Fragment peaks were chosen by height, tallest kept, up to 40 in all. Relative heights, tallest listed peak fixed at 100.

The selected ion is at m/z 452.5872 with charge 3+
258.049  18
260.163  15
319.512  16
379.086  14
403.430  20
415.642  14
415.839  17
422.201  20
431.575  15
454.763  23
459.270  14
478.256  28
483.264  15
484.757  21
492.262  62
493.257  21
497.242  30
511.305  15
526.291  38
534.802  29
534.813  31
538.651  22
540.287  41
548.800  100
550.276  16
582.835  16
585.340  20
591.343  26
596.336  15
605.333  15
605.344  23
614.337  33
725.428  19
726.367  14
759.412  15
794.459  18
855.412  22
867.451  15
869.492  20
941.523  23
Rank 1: KTWAGSKSHLLQ (secure)
Modified residues: none; Explained intensity: 45%; Protein: rRNA methyltransferase 2, mitochondrial (Mrm2, Q9CPY0); Protein's organism: Mus musculus
Peak labels: 260.163 = y2; 483.264 = b9-H2O++; 492.262 = b9++; 526.291 = b5-H2O; 540.287 = b10-NH3++; 548.800 = b10++; 596.336 = b11-H2O++; 605.333 = y11-H2O++; 605.344 = b11++; 614.337 = y11++; 725.428 = y6; 759.412 = b7; 794.459 = y7-H2O; 869.492 = y8

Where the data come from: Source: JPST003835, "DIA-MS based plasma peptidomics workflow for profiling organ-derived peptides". Source species: Mus musculus. Sample conditions: material: liver; extract: endogenous peptide extract. Take into account that no protease digestion was applied to these peptides. Instrument: timsTOF HT.